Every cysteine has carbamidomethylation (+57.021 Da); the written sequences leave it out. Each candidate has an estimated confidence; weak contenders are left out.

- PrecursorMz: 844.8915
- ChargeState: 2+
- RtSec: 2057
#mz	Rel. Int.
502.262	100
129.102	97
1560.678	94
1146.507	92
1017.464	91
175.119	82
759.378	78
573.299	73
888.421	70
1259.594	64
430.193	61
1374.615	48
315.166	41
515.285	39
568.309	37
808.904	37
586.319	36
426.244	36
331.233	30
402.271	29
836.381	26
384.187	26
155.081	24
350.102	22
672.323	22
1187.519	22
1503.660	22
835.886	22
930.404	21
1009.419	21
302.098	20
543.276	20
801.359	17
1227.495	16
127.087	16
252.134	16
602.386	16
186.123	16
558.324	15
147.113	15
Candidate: KGEDLEEEWAPTER (high)
Molecular formula: C72H109N19O28; Precursor error: -0.3 ppm; Share of listed intensity explained: 70%; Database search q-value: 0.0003; Order taken from the database: P11-E13
Assigned peaks: 502.262 is y4+; 1560.678 is y13+; 1146.507 is y9+; 1017.464 is y8+; 175.119 is y1+; 759.378 is y6+; 573.299 is y5+; 888.421 is y7+; 1259.594 is y10+; 430.193 is b4+; 1374.615 is y11+; 315.166 is b3+; 515.285 is a5+; 836.381 is precursor-NH3++; 672.323 is b6+; 1187.519 is b10+; 1503.660 is y12+; 835.886 is precursor-H2O++; 930.404 is b8+; 302.098 is GED internal; 543.276 is b5+; 801.359 is b7+; 186.123 is b2+

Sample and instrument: Sample species: Canis lupus familiaris. Sample conditions: strain: adipose-derived mesenchymal stem cells; material: secretome (conditioned culture medium); health: healthy donor; medium: serum-free DMEM low glucose, 48 h; extract: TCA/deoxycholate protein precipitation, trypsin digest. The digest was prepared with trypsin. MS used: Q Exactive Plus.